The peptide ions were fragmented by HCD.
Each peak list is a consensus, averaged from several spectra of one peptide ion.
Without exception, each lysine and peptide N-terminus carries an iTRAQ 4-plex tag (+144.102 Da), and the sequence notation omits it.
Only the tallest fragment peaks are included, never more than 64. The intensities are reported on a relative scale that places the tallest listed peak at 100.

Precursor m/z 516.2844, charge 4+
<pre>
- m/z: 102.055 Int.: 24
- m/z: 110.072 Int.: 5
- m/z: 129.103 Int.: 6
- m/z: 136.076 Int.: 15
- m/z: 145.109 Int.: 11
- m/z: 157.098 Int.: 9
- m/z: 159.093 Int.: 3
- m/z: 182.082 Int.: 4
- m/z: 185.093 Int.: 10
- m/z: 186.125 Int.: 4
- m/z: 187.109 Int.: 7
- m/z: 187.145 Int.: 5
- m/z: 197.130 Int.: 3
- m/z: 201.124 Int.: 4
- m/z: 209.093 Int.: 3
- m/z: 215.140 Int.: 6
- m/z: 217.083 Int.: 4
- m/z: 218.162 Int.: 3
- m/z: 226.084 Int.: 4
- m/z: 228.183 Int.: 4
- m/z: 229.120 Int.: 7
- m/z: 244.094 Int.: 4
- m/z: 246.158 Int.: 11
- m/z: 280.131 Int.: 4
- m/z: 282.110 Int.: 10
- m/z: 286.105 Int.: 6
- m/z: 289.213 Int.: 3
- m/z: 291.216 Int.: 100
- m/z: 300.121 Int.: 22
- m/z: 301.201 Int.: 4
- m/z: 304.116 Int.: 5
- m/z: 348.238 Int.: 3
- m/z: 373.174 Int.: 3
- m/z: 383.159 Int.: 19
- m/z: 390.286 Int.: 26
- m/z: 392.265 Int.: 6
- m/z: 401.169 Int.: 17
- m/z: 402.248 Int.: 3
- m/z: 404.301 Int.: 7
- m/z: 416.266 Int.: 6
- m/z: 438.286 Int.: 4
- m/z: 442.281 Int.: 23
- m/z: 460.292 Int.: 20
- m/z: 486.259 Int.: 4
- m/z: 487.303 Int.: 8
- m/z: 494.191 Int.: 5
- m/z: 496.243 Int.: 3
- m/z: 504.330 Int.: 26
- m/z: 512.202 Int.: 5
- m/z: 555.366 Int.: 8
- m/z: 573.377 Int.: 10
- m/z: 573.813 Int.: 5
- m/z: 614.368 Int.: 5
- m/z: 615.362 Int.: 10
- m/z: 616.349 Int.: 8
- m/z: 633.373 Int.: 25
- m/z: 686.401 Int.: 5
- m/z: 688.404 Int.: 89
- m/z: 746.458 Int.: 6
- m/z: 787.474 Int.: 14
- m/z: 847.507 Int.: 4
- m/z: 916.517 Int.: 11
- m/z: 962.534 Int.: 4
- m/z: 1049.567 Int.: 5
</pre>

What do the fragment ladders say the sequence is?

The 4+ precursor ion, m/z 516.2844, has neutral mass 2061.108 Da.

y series (read from the C-terminus; start 19.018, water plus a proton):
y1 291.216: +272.198 = K(+144.10)
y2 390.286: +99.070 = V
y3 504.330: +114.044 = N
y4 633.373: +129.043 = E
y5 746.458: +113.085 = L/I
y6 847.507: +101.049 = T
y7 962.534: +115.027 = D
y8 1049.567: +87.033 = S
Delta mass, final y ion to intact peptide (MH+): 1012.55 = a gap of unknown composition

Starting from a proton (1.007), the b series reads from the N-terminus:
b1 246.158: +245.151 = T with the terminal +144.10
b3 460.292: +214.134 = a gap that could be L/I + T
b4 573.377: +113.085 = L/I
b5 688.404: +115.027 = D
b6 787.474: +99.070 = V
b7 916.517: +129.043 = E

Joining the ladders at b 916.517 and y 1049.567: 97.04 = P

These singly charged ions give only part of the sequence: T<gap 214.134>LDVEPSDTLENVK. L stands for leucine or isoleucine, which have the same mass.

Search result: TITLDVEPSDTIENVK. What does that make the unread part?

IT accounts for the 214.134 gap (calc. 214.132).
Calculated mass 2061.109 Da; observed 2061.108 Da.

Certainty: very high
Ions assigned:
imm(E): 102.055
tag ion: 145.109
internal PS-CO: 157.098
internal PS: 185.093
internal IT-CO: 187.145
internal IT-H2O: 197.130
internal LD-CO: 201.124
internal IT: 215.140
internal DT: 217.083
a1: 218.162
internal EN-H2O: 226.084
internal LD: 229.120
internal EN: 244.094
b1: 246.158
internal PSD-H2O: 282.110
internal SDT-H2O: 286.105
y1: 291.216
internal PSD: 300.121
internal SDT: 304.116
y2: 390.286
internal PSDT: 401.169
b3-H2O: 442.281
b3: 460.292
y3-NH3: 487.303
y3: 504.330
b4-H2O: 555.366
b4: 573.377
y9++: 573.813
y4-H2O: 615.362
y4-NH3: 616.349
y4: 633.373
b5: 688.404
y5: 746.458
b6: 787.474
y6: 847.507
b7: 916.517
y7: 962.534
y8: 1049.567